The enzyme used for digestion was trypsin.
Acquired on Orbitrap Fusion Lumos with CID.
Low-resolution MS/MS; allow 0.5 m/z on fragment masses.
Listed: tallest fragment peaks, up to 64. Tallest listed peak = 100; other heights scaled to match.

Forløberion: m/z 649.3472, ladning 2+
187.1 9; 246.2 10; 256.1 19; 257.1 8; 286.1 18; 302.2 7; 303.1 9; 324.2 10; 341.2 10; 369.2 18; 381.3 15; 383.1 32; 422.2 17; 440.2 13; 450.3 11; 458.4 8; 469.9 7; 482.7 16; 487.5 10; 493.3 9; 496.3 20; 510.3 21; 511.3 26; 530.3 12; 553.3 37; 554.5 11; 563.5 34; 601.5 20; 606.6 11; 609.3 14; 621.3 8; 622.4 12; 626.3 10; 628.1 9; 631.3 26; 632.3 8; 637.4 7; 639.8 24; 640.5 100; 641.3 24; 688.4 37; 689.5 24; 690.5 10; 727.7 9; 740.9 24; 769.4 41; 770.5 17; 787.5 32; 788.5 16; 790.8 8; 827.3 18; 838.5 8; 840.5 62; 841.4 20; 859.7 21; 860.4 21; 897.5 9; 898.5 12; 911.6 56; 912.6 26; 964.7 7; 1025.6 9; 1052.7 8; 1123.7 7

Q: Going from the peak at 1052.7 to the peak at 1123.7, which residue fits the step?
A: Between the peaks lies a gap of 71.0, matching alanine (A), for which the residue mass is 71.0.

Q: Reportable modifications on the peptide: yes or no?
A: None.

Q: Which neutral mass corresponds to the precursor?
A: Take the m/z, subtract 1.00728, multiply what remains by 2, and you get 1296.680 Da.

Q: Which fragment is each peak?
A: y3 +HAR at 383.1, y4 +L at 496.3, y5 +G at 553.3, y7 +ES at 769.4, y8 +A at 840.5, y9 +A at 911.6, y11(2+) +TI at 563.5, b5 at 458.4, b11 at 1052.7, b12 +A at 1123.7, y6-18 at 622.4, b3-18 at 256.1, b4-18 at 369.2, b5-18 at 440.2, b6-18 at 511.3, b10-18 at 897.5, y2 or a3 at 246.2, y5 iso1 at 554.5, y7 iso1 at 770.5, y8 iso1 at 841.4, y9 iso1 at 912.6

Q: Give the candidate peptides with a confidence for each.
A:
1. TATIAAESGLHAR: 0.99